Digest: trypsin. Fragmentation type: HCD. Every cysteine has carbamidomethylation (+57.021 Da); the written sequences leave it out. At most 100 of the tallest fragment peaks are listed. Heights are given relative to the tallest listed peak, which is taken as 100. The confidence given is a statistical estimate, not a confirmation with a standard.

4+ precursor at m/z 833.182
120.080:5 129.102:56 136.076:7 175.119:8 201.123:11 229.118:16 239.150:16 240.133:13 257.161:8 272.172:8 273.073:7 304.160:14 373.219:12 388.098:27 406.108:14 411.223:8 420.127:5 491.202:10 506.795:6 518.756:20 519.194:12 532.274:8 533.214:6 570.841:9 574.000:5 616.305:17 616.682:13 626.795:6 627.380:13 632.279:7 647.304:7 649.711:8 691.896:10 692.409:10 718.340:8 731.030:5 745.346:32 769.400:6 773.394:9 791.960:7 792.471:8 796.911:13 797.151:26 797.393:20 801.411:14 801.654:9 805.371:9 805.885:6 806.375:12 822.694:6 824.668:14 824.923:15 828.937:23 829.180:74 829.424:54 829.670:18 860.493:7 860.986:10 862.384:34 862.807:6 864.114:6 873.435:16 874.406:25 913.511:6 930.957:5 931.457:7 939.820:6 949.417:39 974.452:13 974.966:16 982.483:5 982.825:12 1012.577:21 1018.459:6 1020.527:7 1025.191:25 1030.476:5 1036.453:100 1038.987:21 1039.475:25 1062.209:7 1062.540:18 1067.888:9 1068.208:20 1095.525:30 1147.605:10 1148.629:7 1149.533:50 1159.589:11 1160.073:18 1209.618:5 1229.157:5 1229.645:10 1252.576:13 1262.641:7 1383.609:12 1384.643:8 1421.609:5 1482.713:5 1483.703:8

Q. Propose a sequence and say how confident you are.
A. KQKENLTAVKLESIHQVMSEYKENETPR (near certain, 99%)

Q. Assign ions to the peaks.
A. 120.080 b2-H2O²⁺ | 136.076 imm. Y | 175.119 y1 | 239.150 b2-H2O | 240.133 b2-NH3 | 257.161 b2 | 272.172 y2 | 373.219 y3 | 506.795 b9²⁺ | 518.756 y8²⁺ | 570.841 b10²⁺ | 574.000 b15³⁺ | 616.305 y5 | 616.682 b16³⁺ | 626.795 y10²⁺ | 627.380 b11²⁺ | 649.711 b17³⁺ | 691.896 b12²⁺ | 745.346 y6 | 773.394 y19³⁺ | 791.960 b14²⁺ | 805.885 y13²⁺ | 828.937 parent-NH3⁴⁺ | 860.493 b15²⁺ | 873.435 y7 | 874.406 y14²⁺ | 913.511 b8 | 930.957 y15²⁺ | 931.457 y15²⁺+i | 974.452 y16²⁺ | 982.483 y25³⁺ | 982.825 y25³⁺+i | 1012.577 b9 | 1025.191 y26³⁺ | 1030.476 y17-NH3²⁺ | 1038.987 y17²⁺ | 1067.888 y27³⁺ | 1095.525 y18²⁺ | 1147.605 b20²⁺ | 1159.589 y19²⁺ | 1229.157 b21²⁺ | 1252.576 y10 | 1383.609 y11 | 1482.713 y12 | 1483.703 y12+i

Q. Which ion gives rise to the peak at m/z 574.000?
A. m/z 574.000 is identified as b15³⁺, representing the first 15 residues (KQKENLTAVKLESIH), charge 3+.

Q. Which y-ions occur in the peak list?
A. y1, y2, y3, y5, y6, y7, y8, y10, y11, y12, y13, y14, y15, y16, y17, y18, y19, y25, y26 and y27.

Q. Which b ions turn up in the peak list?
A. b2, b8, b9, b10, b11, b12, b14, b15, b16, b17, b20 and b21.

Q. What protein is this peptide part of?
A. Putative ankyrin repeat domain-containing protein 26-like protein (ANKRD26P1, Q6NSI1), residues 203 to 230.